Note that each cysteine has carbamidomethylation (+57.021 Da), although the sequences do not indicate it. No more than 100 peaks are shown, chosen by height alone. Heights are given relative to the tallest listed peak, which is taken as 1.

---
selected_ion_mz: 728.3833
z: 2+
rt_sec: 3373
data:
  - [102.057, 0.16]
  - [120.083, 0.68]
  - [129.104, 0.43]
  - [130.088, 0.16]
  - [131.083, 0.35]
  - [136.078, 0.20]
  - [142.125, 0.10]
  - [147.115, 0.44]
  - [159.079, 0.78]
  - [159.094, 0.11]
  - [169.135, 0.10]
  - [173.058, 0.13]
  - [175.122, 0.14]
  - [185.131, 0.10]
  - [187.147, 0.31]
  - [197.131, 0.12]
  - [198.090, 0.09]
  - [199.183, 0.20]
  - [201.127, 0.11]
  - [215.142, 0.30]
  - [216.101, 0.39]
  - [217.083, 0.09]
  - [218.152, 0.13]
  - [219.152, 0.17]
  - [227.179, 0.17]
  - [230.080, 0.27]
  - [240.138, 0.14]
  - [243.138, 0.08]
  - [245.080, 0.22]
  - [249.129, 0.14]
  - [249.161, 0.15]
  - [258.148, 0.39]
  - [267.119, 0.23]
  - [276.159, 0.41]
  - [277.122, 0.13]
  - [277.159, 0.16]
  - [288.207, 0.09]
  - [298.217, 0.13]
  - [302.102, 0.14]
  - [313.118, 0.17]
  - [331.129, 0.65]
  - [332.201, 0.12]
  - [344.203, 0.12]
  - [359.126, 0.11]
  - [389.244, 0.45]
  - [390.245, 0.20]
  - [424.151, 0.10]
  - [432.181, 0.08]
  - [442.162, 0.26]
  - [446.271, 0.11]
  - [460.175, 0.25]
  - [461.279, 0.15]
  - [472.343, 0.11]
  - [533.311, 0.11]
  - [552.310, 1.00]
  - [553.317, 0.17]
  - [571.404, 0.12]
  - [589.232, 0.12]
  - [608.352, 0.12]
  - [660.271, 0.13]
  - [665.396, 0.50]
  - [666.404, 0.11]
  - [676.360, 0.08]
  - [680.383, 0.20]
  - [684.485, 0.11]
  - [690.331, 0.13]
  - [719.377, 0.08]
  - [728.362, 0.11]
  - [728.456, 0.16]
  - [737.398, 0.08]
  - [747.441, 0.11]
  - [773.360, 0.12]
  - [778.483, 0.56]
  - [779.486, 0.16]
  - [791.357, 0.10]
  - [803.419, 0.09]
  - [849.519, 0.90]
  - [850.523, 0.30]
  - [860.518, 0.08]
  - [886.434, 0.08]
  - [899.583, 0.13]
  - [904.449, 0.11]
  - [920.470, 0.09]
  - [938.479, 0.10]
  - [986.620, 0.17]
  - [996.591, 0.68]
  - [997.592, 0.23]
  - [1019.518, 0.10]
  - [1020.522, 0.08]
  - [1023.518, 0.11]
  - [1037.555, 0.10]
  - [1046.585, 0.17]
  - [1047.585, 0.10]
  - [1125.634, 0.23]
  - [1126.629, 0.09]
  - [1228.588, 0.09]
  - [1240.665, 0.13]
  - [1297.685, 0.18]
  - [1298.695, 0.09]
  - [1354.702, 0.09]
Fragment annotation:
147.115  y1
276.159  y2
389.244  y3
552.310  y4
665.396  y5
778.483  y6
849.519  y7
996.591  y8
1125.634  y9
1240.665  y10
1297.685  y11
1354.702  y12
159.079  b2
216.101  b3
331.129  b4
460.175  b5
904.449  b9
129.104  y1-H2O
130.088  y1-NH3
258.148  y2-H2O
198.090  b3-H2O
313.118  b4-H2O
442.162  b5-H2O
589.232  b6-H2O
660.271  b7-H2O
773.360  b8-H2O
886.434  b9-H2O
131.083  a2
432.181  a5
719.377  precursor-H2O^2
173.058  int(GD)
185.131  int(AL)
199.183  int(LI-CO)
215.142  int(IE-CO)
217.083  int(DE-CO)
227.179  int(LI)
230.080  int(GGD)
243.138  int(IE)
245.080  int(DE)
249.129  int(EF-CO)
249.161  int(IY-CO)
277.122  int(EF)
277.159  int(IY)
298.217  int(ALI)
302.102  int(GDE)
332.201  int(FAL)
359.126  int(GGDE)
390.245  int(LIY)
461.279  int(ALIY)
102.057  imm(E)
120.083  imm(F)
136.078  imm(Y)
553.317  y4 isotope
666.404  y5 isotope
779.486  y6 isotope
850.523  y7 isotope
997.592  y8 isotope
1126.629  y9 isotope
1298.695  y11 isotope
Plausible peptides:
1. TGGDEFALIYIEK (almost certain)
Molecular formula: C67H102N14O22; Error: +15.6 ppm; Matched intensity: 75%; Cleavages seen: 12 of 12; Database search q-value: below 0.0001; Order taken from the database: none

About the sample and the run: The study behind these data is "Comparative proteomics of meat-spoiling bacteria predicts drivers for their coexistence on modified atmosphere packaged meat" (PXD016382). Recorded for this sample: material: bacterial cells; medium: meat simulation medium; time: exponential growth phase. The digestion used trypsin. Setup: Q Exactive HF-X, HCD.